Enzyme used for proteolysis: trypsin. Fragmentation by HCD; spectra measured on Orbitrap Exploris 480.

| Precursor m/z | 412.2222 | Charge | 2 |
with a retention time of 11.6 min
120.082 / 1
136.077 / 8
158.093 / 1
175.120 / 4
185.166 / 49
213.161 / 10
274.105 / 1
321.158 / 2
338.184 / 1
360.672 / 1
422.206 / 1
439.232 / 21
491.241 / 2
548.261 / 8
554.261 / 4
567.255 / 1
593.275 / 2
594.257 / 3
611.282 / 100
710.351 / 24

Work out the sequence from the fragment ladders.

The precursor, m/z 412.2222 with charge state 2+, has neutral mass 822.430 Da.

Reading the y ions from the C-terminus, with water plus a proton (19.018) as the start:
y1 175.120: +156.102 = R
y2 338.184: +163.064 = Y
y3 439.232: +101.048 = T
y4 554.261: +115.029 = D
y5 611.282: +57.021 = G
y6 710.351: +99.069 = V
Last y ion to whole peptide (MH+): 113.09 = L/I

The matching sequence is LVGDTYR, which has a calculated mass of 822.424 Da. Note that the steps do not separate L from I.

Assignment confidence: near certain, 99%
Fragment assignments: {"136.08": "imm(Y)", "158.09": "y1-NH3", "175.12": "y1", "185.17": "a2", "213.16": "b2", "274.11": "int GDT", "321.16": "y2-NH3", "338.18": "y2", "422.21": "y3-NH3", "439.23": "y3", "554.26": "y4", "593.28": "y5-H2O", "594.26": "y5-NH3", "611.28": "y5", "710.35": "y6"}